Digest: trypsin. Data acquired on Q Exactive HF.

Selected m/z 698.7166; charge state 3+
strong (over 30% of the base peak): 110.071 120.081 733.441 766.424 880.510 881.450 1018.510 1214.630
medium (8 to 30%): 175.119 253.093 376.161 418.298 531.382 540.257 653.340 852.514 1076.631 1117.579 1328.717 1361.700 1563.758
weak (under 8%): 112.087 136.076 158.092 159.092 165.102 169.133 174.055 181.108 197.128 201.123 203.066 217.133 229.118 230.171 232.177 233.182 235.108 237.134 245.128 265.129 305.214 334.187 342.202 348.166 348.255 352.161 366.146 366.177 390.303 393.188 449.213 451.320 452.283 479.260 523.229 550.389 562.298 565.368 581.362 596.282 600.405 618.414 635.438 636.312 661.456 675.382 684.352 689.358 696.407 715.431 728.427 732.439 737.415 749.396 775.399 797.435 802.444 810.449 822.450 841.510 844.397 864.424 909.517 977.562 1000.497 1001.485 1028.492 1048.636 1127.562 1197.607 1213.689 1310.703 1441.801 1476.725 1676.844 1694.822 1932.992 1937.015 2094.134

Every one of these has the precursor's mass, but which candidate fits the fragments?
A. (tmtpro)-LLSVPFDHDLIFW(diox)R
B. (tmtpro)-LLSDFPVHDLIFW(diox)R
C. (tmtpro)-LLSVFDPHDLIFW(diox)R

(tmtpro)-LLSDFPVHDLIFW(diox)R, candidate B. Count of matched b and y ions: 17 for A, 23 for B and 17 for C.

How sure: 0.90
Identified fragments: 110.071 imm. H, 112.087 imm. R-NH3, 120.081 imm. F, 158.092 y1-NH3, 159.092 imm. W, 169.133 internal PV-CO, 175.119 y1, 197.128 internal PV, 201.123 internal LS, 203.066 internal SD, 217.133 internal FP-CO, 229.118 internal DL, 237.134 internal VH, 245.128 internal FP, 253.093 internal HD, 305.214 cleaved tag, 334.187 internal PVH, 342.202 internal DLI, 352.161 internal VHD, 366.146 internal FW(diox), 366.177 internal HDL, 376.161 y2-NH3, 390.303 a1, 393.188 y2, 418.298 b1, 449.213 internal PVHD, 479.260 internal HDLI, 523.229 y3-NH3, 531.382 b2, 540.257 y3, 562.298 internal PVHDL, 600.405 b3-H2O, 618.414 b3, 636.312 y4-NH3, 653.340 y4, 675.382 internal PVHDLI, 715.431 b4-H2O, 733.441 b4, 749.396 y5-NH3, 766.424 y5, 852.514 a5, 864.424 y6-NH3, 880.510 b5, 881.450 y6, 977.562 b6, 1000.497 y7-H2O, 1001.485 y7-NH3, 1018.510 y7, 1048.636 a7, 1076.631 b7, 1117.579 y8, 1197.607 y9-NH3, 1213.689 b8, 1214.630 y9, 1310.703 b9-H2O, 1328.717 b9, 1361.700 y10, 1441.801 b10, 1476.725 y11, 1563.758 y12, 1676.844 y13, 2094.134 prec